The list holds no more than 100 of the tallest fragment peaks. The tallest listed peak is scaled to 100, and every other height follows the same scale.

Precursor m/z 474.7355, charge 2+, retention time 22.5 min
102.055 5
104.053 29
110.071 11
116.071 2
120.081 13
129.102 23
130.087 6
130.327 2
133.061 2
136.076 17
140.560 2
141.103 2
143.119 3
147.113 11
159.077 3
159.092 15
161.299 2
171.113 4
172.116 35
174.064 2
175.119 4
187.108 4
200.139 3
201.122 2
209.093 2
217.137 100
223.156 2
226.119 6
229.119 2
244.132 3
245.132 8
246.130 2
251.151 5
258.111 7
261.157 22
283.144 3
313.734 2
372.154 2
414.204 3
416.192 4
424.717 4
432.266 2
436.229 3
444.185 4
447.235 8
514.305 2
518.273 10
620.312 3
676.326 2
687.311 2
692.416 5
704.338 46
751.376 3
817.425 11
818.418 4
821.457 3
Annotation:
147.113 → y1 +K
261.157 → y2 +N
447.235 → y3 +W
518.273 → y4 +A
704.338 → y6 +GE
817.425 → y7 +I
245.132 → b2 +MI
129.102 → y1-H2O
130.087 → y1-NH3
244.132 → y2-NH3
687.311 → y6-NH3
217.137 → a2
143.119 → int IG-CO
171.113 → int IG
258.111 → int GEA
102.055 → imm. E
104.053 → imm. M
159.092 → imm. W
Possible sequences:
1. MIGEAWNK [very strong]
Modified residues: none
Formula: C42H65N11O12S
Calculated mass: 947.4535 Da
Error: +3.1 ppm
Matched intensity: 65%
Backbone bonds with an ion: 6 of 7
Measured neutral mass: 947.456 Da

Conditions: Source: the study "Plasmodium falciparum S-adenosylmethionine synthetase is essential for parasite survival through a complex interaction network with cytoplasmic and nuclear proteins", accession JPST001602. The proteins were cleaved with trypsin. The peptide ions were fragmented by HCD.